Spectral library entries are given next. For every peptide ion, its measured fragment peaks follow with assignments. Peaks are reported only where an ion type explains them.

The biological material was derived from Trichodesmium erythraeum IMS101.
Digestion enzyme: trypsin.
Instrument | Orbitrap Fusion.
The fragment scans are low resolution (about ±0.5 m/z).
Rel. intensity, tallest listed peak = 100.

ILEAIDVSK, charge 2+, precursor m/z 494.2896
	147.10|13 (y1+)
	199.08|100 (a2+)
	216.08|17 (y2-H2O+)
	227.06|26 (b2+)
	234.01|39 (y2+)
	333.10|34 (y3+)
	427.05|13 (b4+)
	448.14|42 (y4+)
	561.19|24 (y5+)
	632.30|28 (y6+)
	743.29|22 (y7-H2O+)
	761.34|61 (y7+)
	874.33|19 (y8+)
Reliability: confident